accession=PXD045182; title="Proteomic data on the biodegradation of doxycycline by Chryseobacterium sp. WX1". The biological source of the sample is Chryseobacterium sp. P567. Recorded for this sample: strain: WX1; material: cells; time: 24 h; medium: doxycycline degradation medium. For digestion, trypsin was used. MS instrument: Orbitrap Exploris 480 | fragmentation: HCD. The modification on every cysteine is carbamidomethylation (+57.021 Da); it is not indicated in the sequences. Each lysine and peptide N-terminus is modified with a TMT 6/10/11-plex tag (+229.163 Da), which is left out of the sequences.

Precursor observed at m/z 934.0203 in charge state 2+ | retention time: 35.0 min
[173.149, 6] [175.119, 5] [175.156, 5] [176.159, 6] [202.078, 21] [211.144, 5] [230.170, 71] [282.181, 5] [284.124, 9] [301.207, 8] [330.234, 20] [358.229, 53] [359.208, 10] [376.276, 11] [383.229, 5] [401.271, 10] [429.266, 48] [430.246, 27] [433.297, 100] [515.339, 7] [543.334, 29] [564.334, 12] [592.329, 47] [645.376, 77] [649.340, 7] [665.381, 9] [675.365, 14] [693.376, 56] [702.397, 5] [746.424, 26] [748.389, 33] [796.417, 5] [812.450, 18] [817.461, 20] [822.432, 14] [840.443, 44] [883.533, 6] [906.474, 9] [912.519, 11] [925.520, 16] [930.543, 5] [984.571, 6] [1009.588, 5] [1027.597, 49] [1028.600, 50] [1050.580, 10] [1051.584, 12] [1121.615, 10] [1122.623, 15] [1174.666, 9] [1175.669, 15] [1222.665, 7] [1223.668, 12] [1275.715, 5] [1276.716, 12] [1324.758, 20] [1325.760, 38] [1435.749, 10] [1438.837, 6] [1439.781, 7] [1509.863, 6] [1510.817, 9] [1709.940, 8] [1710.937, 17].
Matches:
#1 QAYTFPLATPDGK - confident
Modified residues: only the fixed ones
Molecular formula: C81[13C]8H137N17[15N]2O24
Explained intensity: 67%
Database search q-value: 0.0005
From protein: Uncharacterized protein (EU348_02750, A0A411DIE3)
Position in protein: 250-262
Neutral mass: 1866.026 Da
Residues whose order the peaks leave open: P10-D11
Explained peaks: 211.144 -> PL internal | 230.170 -> whole tag | 282.181 -> PLA internal | 330.234 -> a1 | 358.229 -> b1 | 376.276 -> y1 | 383.229 -> PLAT internal | 401.271 -> a2 | 429.266 -> b2 | 433.297 -> y2 | 564.334 -> a3 | 592.329 -> b3 | 645.376 -> y4 | 665.381 -> a4 | 675.365 -> b4-H2O | 693.376 -> b4 | 746.424 -> y5 | 812.450 -> a5 | 817.461 -> y6 | 822.432 -> b5-H2O | 840.443 -> b5 | 930.543 -> y7 | 1009.588 -> y8-H2O | 1027.597 -> y8 | 1028.600 -> y8 iso1 | 1050.580 -> b7 | 1051.584 -> b7 iso1 | 1121.615 -> b8 | 1174.666 -> y9 | 1222.665 -> b9 | 1275.715 -> y10